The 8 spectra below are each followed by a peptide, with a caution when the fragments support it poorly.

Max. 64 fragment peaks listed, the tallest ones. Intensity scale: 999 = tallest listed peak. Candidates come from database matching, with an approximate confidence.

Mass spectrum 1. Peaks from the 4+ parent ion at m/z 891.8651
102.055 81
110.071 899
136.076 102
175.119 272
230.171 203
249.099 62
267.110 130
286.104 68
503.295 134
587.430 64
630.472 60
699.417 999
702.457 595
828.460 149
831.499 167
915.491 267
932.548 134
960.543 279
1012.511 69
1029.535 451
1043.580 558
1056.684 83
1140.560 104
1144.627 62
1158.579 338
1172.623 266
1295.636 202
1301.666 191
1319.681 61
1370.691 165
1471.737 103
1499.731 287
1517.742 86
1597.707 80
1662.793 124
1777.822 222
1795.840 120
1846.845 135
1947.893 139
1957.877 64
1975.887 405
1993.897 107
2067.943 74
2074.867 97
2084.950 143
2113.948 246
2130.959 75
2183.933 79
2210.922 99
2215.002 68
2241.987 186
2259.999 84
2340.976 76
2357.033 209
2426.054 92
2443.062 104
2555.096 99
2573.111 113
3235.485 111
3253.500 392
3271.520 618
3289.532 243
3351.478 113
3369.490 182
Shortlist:
#1 (+229.16)-K(+229.16)DEETEES(+79.97)EY(+79.97)DS(+79.97)EHENSEPVTNIR - 0.70
#2 (+229.16)-K(+229.16)DEET(+79.97)EESEY(+79.97)DS(+79.97)EHENSEPVTNIR - 0.15
#3 (+229.16)-K(+229.16)DEET(+79.97)EES(+79.97)EYDS(+79.97)EHENSEPVTNIR - 0.05
Too few site-determining ions to place the modification firmly.
Annotation under the best match: 699.42 y6; 110.07 immonium H; 702.46 b2; 1043.58 b5-H2O; 1029.54 y9; 1158.58 y10; 960.54 b4; 175.12 y1; 915.49 y8; 1172.62 b6-H2O; 230.17 intact tag; 1295.64 y11; 1301.67 b7-H2O; 831.50 b3; 828.46 y7; 932.55 a4; 503.30 y4; 267.11 internal EH; 1140.56 y10-H2O; 136.08 immonium Y; 1517.74 b9-H3PO4; 102.06 immonium E; 1597.71 b9-H2O; 1012.51 y9-NH3; 587.43 b1; 249.10 internal EH-H2O; 1319.68 b7

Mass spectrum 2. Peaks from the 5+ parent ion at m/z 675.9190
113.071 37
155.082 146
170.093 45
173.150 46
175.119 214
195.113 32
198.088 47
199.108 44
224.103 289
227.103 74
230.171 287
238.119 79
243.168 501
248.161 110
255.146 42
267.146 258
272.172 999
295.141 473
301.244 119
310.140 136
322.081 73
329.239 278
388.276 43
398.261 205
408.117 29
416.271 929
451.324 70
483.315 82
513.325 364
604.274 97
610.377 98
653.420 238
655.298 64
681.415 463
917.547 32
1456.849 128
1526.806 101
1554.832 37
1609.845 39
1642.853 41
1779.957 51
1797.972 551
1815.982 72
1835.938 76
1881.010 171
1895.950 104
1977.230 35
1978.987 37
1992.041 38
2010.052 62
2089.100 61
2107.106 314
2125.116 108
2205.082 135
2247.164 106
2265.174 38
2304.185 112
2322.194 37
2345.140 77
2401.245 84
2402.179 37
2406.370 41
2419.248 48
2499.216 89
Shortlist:
#1 (+229.16)-VSPPAPGS(+79.97)APET(+79.97)PEDK(+229.16)SK(+229.16)PC(+57.02)GS(+79.97)PR - 0.90
Mods: a TMT 6/10/11-plex tag on the N-terminus, phosphorylation on S8, phosphorylation on T12, a TMT 6/10/11-plex tag on K16, a TMT 6/10/11-plex tag on K18, carbamidomethylation on C20 and phosphorylation on S22
Elemental formula: C127[13C]12H229N33[15N]3O52P3S
Calculated mass: 3374.5629 Da
Precursor mass error: -1.3 ppm
Share of listed intensity explained: 58%
Cleavages seen: 9 of 23
Residues whose order the peaks leave open: P6-T12, P13-D15, K16-S22
Annotation: 272.17 y2; 416.27 b2; 1797.97 y12-H3PO4; 681.42 b5; 513.33 b3; 230.17 intact tag; 329.24 b1; 653.42 a5; 175.12 y1; 398.26 b2-H2O; 155.08 internal PG; 2205.08 y15-H3PO4; 1456.85 y9-H3PO4; 301.24 a1; 1895.95 y12; 610.38 b4; 227.10 internal PE; 322.08 internal PGS(+79.97); 655.30 y6-H3PO4; 199.11 internal PE-CO; 388.28 a2; 255.15 y2-NH3; 1978.99 y13-H3PO4; 1554.83 y9; 195.11 internal PP; 408.12 internal PET(+79.97)

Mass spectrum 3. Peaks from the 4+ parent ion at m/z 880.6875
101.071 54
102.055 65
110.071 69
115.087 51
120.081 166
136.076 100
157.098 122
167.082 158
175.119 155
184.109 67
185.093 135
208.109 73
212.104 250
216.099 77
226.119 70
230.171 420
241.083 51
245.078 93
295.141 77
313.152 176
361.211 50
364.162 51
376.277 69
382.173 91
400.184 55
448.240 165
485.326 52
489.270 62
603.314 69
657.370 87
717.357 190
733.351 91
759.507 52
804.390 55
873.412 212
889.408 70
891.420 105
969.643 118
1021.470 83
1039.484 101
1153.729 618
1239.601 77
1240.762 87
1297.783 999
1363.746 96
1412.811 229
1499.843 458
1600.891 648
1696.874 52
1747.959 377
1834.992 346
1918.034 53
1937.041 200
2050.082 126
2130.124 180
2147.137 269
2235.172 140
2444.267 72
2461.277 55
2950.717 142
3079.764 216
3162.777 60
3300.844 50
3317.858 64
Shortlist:
#1 (+229.16)-MQNNSSP(+15.99)S(+79.97)ISPNTSFTSDGSPSPLGGIK(+229.16)R at M+2 - 0.90
#2 (+229.16)-MQNNSSPS(+79.97)ISP(+15.99)NTSFTSDGSPSPLGGIK(+229.16)R at M+2 - 0.05
Too few site-determining ions to place the modification firmly.
Mods: a TMT 6/10/11-plex tag on the N-terminus, oxidation on P7, phosphorylation on S8 and a TMT 6/10/11-plex tag on K28
Elemental formula: C139[13C]8H240N39[15N]2O54PS
Calculated mass: 3516.6962 Da
Share of listed intensity explained: 74%
Cleavages seen: 19 of 28
Residues whose order the peaks leave open: P7-S10, N12-T13, P21-S22, P23-L24, G25-K28
Annotation under the best match: 1297.78 y11; 1600.89 y14; 1153.73 y9; 1499.84 y13; 230.17 intact tag; 1747.96 y15; 1834.99 y16; 2147.14 y19; 212.10 internal PN; 1412.81 y12; 873.41 b6-H2O; 717.36 b4; 2130.12 y19-NH3; 313.15 internal PNT; 120.08 immonium F; 167.08 internal SP-H2O; 175.12 y1; 185.09 internal SP; 2050.08 y18; 157.10 internal SP-CO; 969.64 y7; 891.42 b6; 1240.76 y10; 216.10 internal NT; 295.14 internal PNT-H2O; 603.31 b3; 184.11 internal PN-CO; 489.27 b2; 400.18 internal SPNT; 804.39 b5; 101.07 immonium Q; 1918.03 y17-H2O; 759.51 y5; 485.33 y7²⁺; 361.21 b1

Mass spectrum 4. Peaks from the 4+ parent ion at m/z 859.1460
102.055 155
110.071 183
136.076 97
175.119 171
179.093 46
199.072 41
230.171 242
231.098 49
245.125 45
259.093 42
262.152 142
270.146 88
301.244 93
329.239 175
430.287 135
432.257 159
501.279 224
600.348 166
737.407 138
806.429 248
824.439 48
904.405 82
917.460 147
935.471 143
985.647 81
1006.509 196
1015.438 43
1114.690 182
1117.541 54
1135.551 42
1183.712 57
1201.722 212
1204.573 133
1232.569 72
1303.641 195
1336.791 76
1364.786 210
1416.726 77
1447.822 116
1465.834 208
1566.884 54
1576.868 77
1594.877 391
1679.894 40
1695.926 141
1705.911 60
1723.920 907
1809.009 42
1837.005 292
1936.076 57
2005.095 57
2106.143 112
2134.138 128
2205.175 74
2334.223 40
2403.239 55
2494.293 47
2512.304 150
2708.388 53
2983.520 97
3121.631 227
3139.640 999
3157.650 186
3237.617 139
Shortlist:
#1 (+229.16)-VTPTK(+229.16)ESYTEEIVS(+79.97)EAES(+79.97)HVS(+79.97)GISR - 0.95
Mods: a TMT 6/10/11-plex tag on the N-terminus, a TMT 6/10/11-plex tag on K5, phosphorylation on S14, phosphorylation on S18 and phosphorylation on S21
Elemental formula: C132[13C]8H230N33[15N]2O58P3
Calculated mass: 3432.5546 Da
Precursor mass error: +0.1 ppm
Share of listed intensity explained: 61%
Cleavages seen: 14 of 24
Residues whose order the peaks leave open: P3-K5, S14-S21, G22-I23
Annotation: 1723.92 b11; 1594.88 b10; 1837.01 b12; 230.17 intact tag; 501.28 y5-H3PO4; 1201.72 b7; 1364.79 b8; 1465.83 b9; 110.07 immonium H; 1114.69 b6; 329.24 b1; 175.12 y1; 600.35 y6-H3PO4; 432.26 y4; 102.06 immonium E; 262.15 y2; 1695.93 a11; 737.41 y7-H3PO4; 430.29 b2; 2134.14 b15-H3PO4; 1447.82 b9-H2O; 136.08 immonium Y; 301.24 a1; 904.41 y8-H3PO4; 985.65 b5; 1576.87 b10-H2O; 1336.79 a8; 2205.18 b16-H3PO4; 1705.91 b11-H2O; 1183.71 b7-H2O; 1936.08 b13; 2005.10 b14-H3PO4; 1566.88 a10; 231.10 internal TE; 245.13 y2-NH3; 259.09 internal EE; 1809.01 a12; 2334.22 b17-H3PO4

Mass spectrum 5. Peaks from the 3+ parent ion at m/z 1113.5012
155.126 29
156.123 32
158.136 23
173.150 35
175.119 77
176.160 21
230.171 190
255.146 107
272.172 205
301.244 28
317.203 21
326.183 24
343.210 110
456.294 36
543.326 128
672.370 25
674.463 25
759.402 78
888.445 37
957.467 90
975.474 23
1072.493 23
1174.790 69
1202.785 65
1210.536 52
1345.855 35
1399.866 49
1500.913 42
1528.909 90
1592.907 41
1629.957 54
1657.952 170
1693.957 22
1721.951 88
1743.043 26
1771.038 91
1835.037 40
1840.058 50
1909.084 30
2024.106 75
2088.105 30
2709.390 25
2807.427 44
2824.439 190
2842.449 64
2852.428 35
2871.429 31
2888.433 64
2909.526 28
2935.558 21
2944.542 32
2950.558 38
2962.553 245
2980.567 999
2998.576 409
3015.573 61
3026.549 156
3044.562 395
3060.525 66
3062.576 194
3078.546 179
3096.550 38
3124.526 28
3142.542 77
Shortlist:
#1 (+229.16)-SK(+229.16)GGGK(+229.16)M(+15.99)NEEIS(+79.97)S(+79.97)DS(+79.97)ESESLAPR - 0.99
Mods: a TMT 6/10/11-plex tag on the N-terminus, a TMT 6/10/11-plex tag on K2, a TMT 6/10/11-plex tag on K6, oxidation on M7, phosphorylation on S12, phosphorylation on S13 and phosphorylation on S15
Elemental formula: C119[13C]12H222N32[15N]3O57P3S
Calculated mass: 3337.4796 Da
Precursor mass error: +0.6 ppm
Share of listed intensity explained: 32%
Cleavages seen: 14 of 22
Residues whose order the peaks leave open: G3-K6, M7-E9, S12-S15
Annotation: 272.17 y2; 230.17 intact tag; 1657.95 b10-CH4SO; 543.33 y5; 343.21 y3; 255.15 y2-NH3; 1771.04 b11-CH4SO; 957.47 y9-H3PO4; 1528.91 b9-CH4SO; 1721.95 b10; 759.40 y7; 175.12 y1; 1174.79 a6; 1202.79 b6; 1399.87 b8-CH4SO; 1592.91 b9; 1835.04 b11; 888.45 y8; 456.29 y4; 672.37 y6; 674.46 b2; 326.18 y3-NH3; 1072.49 y10-H3PO4; 1693.96 a10; 317.20 b1

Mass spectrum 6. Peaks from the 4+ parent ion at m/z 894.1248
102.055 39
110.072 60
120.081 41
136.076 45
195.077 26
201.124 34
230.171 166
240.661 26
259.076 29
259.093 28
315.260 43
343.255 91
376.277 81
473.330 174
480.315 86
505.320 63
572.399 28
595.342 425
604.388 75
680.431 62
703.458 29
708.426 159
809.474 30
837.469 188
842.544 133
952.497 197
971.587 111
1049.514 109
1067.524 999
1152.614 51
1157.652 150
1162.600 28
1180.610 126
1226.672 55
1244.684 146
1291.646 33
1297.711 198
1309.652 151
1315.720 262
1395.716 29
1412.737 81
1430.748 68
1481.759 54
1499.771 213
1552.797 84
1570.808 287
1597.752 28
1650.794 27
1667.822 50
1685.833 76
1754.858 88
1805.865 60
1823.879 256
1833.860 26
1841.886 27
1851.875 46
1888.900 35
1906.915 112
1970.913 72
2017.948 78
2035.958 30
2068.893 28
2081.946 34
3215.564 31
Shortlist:
#1 (+229.16)-IHDLEDDLEM(+15.99)S(+79.97)S(+79.97)DAS(+79.97)DASGEEGGRVPK(+229.16) - 0.70
#2 (+229.16)-IHDLEDDLEM(+15.99)S(+79.97)S(+79.97)DASDAS(+79.97)GEEGGRVPK(+229.16) - 0.30
Too few site-determining ions to place the modification firmly.
Annotation under the best match: 1067.52 b7; 595.34 b3; 1570.81 y14-H3PO4; 1315.72 y11; 1499.77 y13-H3PO4; 1297.71 y11-H2O; 952.50 b6; 837.47 b5; 473.33 y2; 230.17 intact tag; 708.43 b4; 1309.65 b9; 1157.65 y9; 1244.68 y10; 842.54 y6; 1180.61 b8; 971.59 y7; 1049.51 b7-H2O; 343.26 b1; 480.32 b2; 376.28 y1; 1412.74 y12-H2O; 1685.83 y15-H3PO4; 1430.75 y12; 680.43 a4; 110.07 immonium H; 1226.67 y10-H2O; 1152.61 a8; 315.26 a1; 102.06 immonium E; 1291.65 b9-H2O; 809.47 a5; 259.09 internal EE; 572.40 y3; 1597.75 y13; 1162.60 b8-H2O; 240.66 b2²⁺

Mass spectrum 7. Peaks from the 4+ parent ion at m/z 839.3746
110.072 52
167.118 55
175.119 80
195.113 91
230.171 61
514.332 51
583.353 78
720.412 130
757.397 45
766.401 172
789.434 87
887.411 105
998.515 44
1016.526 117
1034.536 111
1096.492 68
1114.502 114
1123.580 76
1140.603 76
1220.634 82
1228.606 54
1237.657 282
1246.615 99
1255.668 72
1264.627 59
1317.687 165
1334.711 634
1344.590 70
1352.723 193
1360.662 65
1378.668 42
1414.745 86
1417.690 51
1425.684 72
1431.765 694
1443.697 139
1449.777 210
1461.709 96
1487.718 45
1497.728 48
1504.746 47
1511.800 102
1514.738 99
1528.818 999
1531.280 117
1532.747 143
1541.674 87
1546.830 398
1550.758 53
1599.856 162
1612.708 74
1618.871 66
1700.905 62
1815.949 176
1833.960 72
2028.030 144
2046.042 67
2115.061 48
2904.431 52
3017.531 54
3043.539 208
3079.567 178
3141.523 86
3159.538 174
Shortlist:
#1 (+229.16)-QRS(+79.97)HS(+79.97)GTSPDNTAPPPPPPRPQPSHS(+79.97)R - 0.15
#2 (+229.16)-QRS(+79.97)HSGTSPDNT(+79.97)APPPPPPRPQPSHS(+79.97)R - 0.10
#3 (+229.16)-QRS(+79.97)HSGTS(+79.97)PDNTAPPPPPPRPQPSHS(+79.97)R - 0.10
#4 (+229.16)-QRS(+79.97)HS(+79.97)GTSPDNT(+79.97)APPPPPPRPQPSHSR - 0.10
Too few site-determining ions to place the modification firmly.
Annotation under the best match: 1528.82 y14-H3PO4; 1431.77 y13-H3PO4; 1334.71 y12-H3PO4; 1237.66 y11-H3PO4; 1599.86 y15-H3PO4; 720.41 b4-H3PO4; 887.41 b5-H3PO4; 195.11 internal PP; 1541.67 b26-H3PO4²⁺; 175.12 y1; 583.35 b3-H3PO4; 1140.60 y10-H3PO4; 1344.59 b10-H3PO4; 1700.91 y16-H3PO4; 230.17 intact tag; 167.12 internal PP-CO; 110.07 immonium H; 514.33 b2

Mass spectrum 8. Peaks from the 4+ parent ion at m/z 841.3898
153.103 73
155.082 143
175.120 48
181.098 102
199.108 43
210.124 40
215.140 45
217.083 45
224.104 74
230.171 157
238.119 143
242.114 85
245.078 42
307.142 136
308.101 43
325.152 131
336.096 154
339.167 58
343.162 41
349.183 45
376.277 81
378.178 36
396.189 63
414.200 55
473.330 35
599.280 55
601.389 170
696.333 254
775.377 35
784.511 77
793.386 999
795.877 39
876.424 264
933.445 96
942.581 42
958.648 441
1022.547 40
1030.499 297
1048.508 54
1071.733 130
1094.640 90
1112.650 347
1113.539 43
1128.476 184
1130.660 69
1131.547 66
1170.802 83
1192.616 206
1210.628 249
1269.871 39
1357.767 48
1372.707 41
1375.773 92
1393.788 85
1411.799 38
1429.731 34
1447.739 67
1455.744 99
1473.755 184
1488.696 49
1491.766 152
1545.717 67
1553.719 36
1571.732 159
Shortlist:
#1 (+229.16)-AGK(+229.16)S(+79.97)GTSTPTT(+79.97)PGSTAITPGT(+79.97)PPSYSSR - 0.30
#2 (+229.16)-AGK(+229.16)S(+79.97)GTSTPTTPGS(+79.97)TAITPGT(+79.97)PPSYSSR - 0.10
#3 (+229.16)-AGK(+229.16)S(+79.97)GTST(+79.97)PTTPGSTAITPGT(+79.97)PPSYSSR - 0.10
#4 (+229.16)-AGK(+229.16)S(+79.97)GTSTPT(+79.97)TPGSTAITPGT(+79.97)PPSYSSR - 0.10
Too few site-determining ions to place the modification firmly.
Annotation under the best match: 793.39 y7; 1030.50 y10-H3PO4; 876.42 y8-H3PO4; 696.33 y6; 1210.63 b8-H2O; 1128.48 y10; 230.17 intact tag; 336.10 internal T(+79.97)PG; 933.45 y9-H3PO4; 242.11 internal PGS; 784.51 b4-H3PO4; 224.10 internal PGS-H2O; 1130.66 b8-H3PO4; 1131.55 y11-H3PO4; 599.28 y5; 414.20 internal PGSTA; 175.12 y1; 349.18 y3; 942.58 b6-H3PO4; 343.16 internal PGST; 1022.55 b6-H2O; 775.38 y7-H2O

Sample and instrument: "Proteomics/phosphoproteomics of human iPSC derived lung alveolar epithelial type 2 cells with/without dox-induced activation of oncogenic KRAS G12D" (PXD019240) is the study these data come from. Biological source: Homo sapiens. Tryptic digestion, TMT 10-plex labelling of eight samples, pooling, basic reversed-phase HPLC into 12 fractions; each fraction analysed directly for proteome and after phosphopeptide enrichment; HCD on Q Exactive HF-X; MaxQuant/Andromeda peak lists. Cleaved with trypsin. The data come from Q Exactive HF-X. Peaks come from MaxQuant's processed lists, in which most multiply charged fragments are given as 1+.